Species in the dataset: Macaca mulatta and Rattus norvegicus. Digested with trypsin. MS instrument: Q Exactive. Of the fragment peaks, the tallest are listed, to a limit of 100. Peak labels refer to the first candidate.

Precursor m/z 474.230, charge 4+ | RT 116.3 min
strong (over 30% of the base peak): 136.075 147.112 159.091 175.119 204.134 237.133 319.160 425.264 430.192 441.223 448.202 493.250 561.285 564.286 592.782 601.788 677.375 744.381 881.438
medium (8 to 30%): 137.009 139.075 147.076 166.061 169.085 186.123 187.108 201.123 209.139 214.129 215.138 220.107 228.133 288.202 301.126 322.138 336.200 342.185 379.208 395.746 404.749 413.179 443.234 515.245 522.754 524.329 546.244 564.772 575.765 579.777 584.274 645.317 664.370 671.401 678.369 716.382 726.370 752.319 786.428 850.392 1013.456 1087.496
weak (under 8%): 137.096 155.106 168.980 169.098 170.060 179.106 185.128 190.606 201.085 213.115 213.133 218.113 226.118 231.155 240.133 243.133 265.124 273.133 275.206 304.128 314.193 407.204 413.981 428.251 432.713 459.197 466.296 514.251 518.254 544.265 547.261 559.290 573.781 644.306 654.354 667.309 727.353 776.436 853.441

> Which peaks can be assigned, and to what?
147.112 [y1 +K], 204.134 [y2 +G], 319.160 [y3 +D], 448.202 [y4 +E], 561.285 [y5 +L], 850.392 [y8 +TGM], 1013.456 [y9 +Y], 575.765 [y10(2+) +H], 214.129 [b2 +RG], 342.185 [b3 +Q], 443.234 [b4 +T], 546.244 [b5 +C], 645.317 [b6 +V], 744.381 [b7 +V], 881.438 [b8 +H], 441.223 [b8(2+)], 522.754 [b9(2+) +Y], 601.788 [b11(2+) +TG], 667.309 [b12(2+) +M], 186.123 [y2-H2O], 187.108 [y2-NH3], 430.192 [y4-H2O], 544.265 [y5-NH3], 213.115 [b4-H2O(2+)], 726.370 [b7-H2O], 727.353 [b7-NH3], 432.713 [b8-NH3(2+)], 592.782 [b11-H2O(2+)], 314.193 [a3], 716.382 [a7], 853.441 [a8], 209.139 [int VH-CO], 215.138 [int LE-CO], 237.133 [int VH], 243.133 [int LE], 273.133 [int HY-CO], 301.126 [int HY], 304.128 [int YTG-H2O], 322.138 [int YTG], 336.200 [int VVH], 459.197 [int HYTG], 136.075 [imm. Y]

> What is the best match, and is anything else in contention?
RGQTCVVHYTGMLEDGK
How sure: 0.99

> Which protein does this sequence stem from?
Peptidyl-prolyl cis-trans isomerase FKBP1A (Fkbp1a, Q62658, Rattus norvegicus), residues 19 to 35 (not unique: other genes encoding it, 3).

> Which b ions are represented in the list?
b2, b3, b4, b5, b6, b7, b8, b9, b11 and b12.

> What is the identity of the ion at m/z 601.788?
Identity of m/z 601.788: b11(2+) - the first 11 residues (RGQTCVVHYTG), charge 2+.

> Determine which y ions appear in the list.
y1, y2, y3, y4, y5, y8, y9 and y10.